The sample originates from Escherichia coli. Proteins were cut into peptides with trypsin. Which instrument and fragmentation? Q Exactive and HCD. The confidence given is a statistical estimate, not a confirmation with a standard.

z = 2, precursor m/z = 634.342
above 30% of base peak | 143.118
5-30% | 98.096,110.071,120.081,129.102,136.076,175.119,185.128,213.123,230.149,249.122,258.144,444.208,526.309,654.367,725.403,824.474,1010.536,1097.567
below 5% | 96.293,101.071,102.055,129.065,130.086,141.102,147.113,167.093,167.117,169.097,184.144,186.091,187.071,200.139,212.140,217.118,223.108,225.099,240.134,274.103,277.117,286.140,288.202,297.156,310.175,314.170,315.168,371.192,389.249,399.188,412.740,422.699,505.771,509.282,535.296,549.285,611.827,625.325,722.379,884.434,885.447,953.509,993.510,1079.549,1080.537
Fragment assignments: 175.12 is y(1)+, 288.20 is y(2)+, 389.25 is y(3)+, 526.31 is y(4)+, 654.37 is y(5)+, 725.40 is y(6)+, 824.47 is y(7)+, 412.74 is y(7)++, 953.51 is y(8)+, 1010.54 is y(9)+, 505.77 is y(9)++, 1097.57 is y(10)+, 549.29 is y(10)++, 258.14 is b(2)+, 315.17 is b(3)+, 444.21 is b(4)+, 509.28 is y(4)-NH3+, 993.51 is y(9)-NH3+, 1079.55 is y(10)-H2O+, 1080.54 is y(10)-NH3+, 240.13 is b(2)-H2O+, 297.16 is b(3)-H2O+, 143.12 is a(1)+, 230.15 is a(2)+, 187.07 is internal GE, 274.10 is internal SGE, 286.14 is internal GEV, 101.07 is Q immonium, 102.06 is E immonium, 110.07 is H immonium
Match: [Carbamidomethyl]-LSGEVAQHTLR [75%] or another sequence or form [25%]